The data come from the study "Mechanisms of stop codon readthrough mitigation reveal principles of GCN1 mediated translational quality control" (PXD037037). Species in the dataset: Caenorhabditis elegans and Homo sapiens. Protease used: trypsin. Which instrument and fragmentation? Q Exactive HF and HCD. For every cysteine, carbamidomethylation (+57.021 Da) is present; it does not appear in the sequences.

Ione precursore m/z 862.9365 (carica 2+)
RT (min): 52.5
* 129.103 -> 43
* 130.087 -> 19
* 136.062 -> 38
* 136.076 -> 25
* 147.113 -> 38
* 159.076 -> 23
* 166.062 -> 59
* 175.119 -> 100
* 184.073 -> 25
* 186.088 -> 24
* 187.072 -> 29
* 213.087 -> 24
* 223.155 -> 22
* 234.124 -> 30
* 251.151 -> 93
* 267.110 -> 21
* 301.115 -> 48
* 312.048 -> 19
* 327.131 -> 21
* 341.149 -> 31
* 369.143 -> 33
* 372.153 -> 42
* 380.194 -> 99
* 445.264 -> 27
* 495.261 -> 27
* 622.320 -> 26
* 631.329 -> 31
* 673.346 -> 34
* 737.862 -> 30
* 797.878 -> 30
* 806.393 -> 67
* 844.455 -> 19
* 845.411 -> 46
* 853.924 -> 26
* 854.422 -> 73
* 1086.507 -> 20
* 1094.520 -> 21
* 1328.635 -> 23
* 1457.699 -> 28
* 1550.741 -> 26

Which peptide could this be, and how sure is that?
- IHELETELEGENRR (0.99)

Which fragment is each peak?
- 175.12: y1
- 445.26: y3
- 631.33: y5
- 673.35: y11^2
- 737.86: y12^2
- 806.39: y13^2
- 251.15: b2
- 380.19: b3
- 622.32: b5
- 1550.74: b13
- 1328.64: y11-17
- 1457.70: y12-17
- 797.88: y13-17^2
- 223.16: a2
- 853.92: parent-18^2
- 854.42: parent-17^2
- 159.08: int(EG-28)
- 187.07: int(EG)
- 267.11: int(HE)
- 301.12: int(GEN)

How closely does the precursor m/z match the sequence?
That is an error of +5.5 ppm, since the calculated m/z is 862.9317.

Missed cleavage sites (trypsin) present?
The sequence shows 1: after R13.

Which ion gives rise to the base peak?
That peak, m/z 175.119, is y1: the last residue (R), charge 1+.